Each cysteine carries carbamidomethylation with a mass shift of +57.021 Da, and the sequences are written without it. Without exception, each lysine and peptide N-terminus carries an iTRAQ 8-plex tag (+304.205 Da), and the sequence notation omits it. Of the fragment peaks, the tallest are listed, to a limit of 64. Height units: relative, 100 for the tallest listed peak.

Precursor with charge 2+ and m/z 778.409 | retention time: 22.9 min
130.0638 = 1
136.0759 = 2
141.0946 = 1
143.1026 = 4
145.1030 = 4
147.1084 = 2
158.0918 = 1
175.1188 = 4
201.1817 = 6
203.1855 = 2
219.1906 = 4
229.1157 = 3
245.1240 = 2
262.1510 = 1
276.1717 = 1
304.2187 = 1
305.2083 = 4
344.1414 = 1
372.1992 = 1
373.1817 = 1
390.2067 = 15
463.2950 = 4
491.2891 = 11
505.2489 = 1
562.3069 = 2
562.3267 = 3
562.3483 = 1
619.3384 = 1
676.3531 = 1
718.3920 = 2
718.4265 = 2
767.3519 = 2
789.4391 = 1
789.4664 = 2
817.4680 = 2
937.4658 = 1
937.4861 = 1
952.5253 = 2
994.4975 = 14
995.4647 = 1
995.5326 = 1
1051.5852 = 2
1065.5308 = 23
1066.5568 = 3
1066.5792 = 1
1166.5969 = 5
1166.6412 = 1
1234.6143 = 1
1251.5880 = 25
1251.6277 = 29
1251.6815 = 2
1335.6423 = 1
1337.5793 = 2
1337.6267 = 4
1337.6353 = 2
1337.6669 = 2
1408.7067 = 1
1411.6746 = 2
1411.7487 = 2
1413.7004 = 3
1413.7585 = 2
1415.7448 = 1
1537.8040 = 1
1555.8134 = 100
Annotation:
y1 +R 175.12
y2 +S 262.15
y3 +Q 390.21
y8 937.47
y9 +G 994.50
y10 +A 1065.53
b1 +W 491.29
b2 +A 562.33
b3 +G 619.34
b5 +GL 789.47
b6 +Y 952.53
b7 +V 1051.59
b8 +D 1166.60
y1-17 158.09
y2-17 245.12
y3-18 372.20
y3-17 373.18
a1 463.30
precursor 1555.81
imm Y 136.08
Leading candidate: WAGGLYVDQSR
Confidence: 0.99
Alternative assignments: none
Molecular formula: C63[13C]7H106N19[15N]O20 | Theoretical neutral mass: 1554.8097 Da | Backbone bonds with an ion: 9 of 10 | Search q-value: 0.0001 | Precursor neutral mass: 1554.803 Da | Order taken from the database: G4-L5

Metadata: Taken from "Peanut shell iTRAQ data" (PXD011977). Sample origin: Arachis hypogaea. Experimental condition: run type: fraction series; material: shell; extract: high-pH reversed-phase peptide fraction; itraq channels: mixed treatment conditions. enzyme=trypsin. Tandem mass spectra were obtained on TripleTOF 5600.